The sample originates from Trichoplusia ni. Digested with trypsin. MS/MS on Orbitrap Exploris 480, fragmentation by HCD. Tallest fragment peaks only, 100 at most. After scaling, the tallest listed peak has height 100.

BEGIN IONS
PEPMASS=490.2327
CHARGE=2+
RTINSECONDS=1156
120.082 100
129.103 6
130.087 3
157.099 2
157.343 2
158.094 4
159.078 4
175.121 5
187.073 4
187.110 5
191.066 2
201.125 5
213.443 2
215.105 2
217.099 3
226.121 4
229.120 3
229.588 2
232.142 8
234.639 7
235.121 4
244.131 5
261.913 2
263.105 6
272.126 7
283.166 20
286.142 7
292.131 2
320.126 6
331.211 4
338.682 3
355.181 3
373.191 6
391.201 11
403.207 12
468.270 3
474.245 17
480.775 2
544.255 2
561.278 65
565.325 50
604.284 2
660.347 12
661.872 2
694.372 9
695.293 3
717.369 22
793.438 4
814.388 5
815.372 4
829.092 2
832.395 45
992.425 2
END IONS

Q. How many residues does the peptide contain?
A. 10 amino acid residues.

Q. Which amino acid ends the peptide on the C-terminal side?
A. Arginine (R)

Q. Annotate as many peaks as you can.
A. 175.121 y1 +R, 232.142 y2 +G, 403.207 y4 +GN, 474.245 y5 +A, 561.278 y6 +S, 660.347 y7 +V, 717.369 y8 +G, 832.395 y9 +N(deam), 263.105 b2 +FN(deam), 320.126 b3 +G, 158.094 y1-NH3, 544.255 y6-NH3, 814.388 y9-H2O, 815.372 y9-NH3, 292.131 a3, 129.103 GV-CO internal, 157.099 GV internal, 159.078 SA internal, 187.110 VS internal, 226.121 GVS-H2O internal, 244.131 GVS internal, 272.126 N(deam)GV internal, 120.082 imm(F)

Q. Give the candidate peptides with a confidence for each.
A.
#1 FN(deam)GVSAGNGR - 0.99

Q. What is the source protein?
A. Ataxin-2 homolog isoform X1 (LOC113503090, A0A7E5WK36), residues 123 to 132.

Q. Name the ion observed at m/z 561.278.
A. It is y6 at m/z 561.278: the last 6 residues (SAGNGR), charge 1+.

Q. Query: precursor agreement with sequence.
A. From the calculated m/z, 490.2332, an error of -1.1 ppm follows.